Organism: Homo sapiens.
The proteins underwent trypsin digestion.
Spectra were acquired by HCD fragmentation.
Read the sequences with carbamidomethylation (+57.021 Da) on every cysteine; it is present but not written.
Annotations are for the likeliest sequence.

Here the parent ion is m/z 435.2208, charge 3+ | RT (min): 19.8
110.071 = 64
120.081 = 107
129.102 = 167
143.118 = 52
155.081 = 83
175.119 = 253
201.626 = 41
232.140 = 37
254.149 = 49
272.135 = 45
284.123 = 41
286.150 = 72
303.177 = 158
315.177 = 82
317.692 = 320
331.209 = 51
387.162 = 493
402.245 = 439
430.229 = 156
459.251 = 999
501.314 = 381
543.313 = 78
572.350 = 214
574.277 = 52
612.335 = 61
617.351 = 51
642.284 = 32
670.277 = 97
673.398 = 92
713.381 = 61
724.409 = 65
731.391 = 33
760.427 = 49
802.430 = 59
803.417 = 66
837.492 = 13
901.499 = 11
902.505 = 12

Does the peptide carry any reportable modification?
The answer is no.

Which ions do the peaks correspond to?
175.119 [y1 +R] | 232.140 [y2 +G] | 331.209 [y3 +V] | 317.692 [y5(2+) +FR] | 459.251 [y8(2+) +PGE] | 574.277 [y10(2+) +DD] | 272.135 [b2 +RD] | 387.162 [b3 +D] | 670.277 [b6 +PGE] | 617.351 [y5-NH3] | 802.430 [y7-H2O] | 803.417 [y7-NH3] | 642.284 [a6] | 155.081 [internal-PG] | 284.123 [internal-PGE] | 120.081 [imm(F)]

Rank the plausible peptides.
RDDPGEFRVGR
Confidence: 99%

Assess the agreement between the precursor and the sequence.
Calculated m/z 435.2216 implies an error of -1.8 ppm.

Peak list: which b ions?
b2, b3 and b6.

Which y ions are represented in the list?
y1, y2, y3, y5, y8 and y10.

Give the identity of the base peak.
Assignment for m/z 459.251: y8(2+), i.e. the last 8 residues (PGEFRVGR), charge 2+.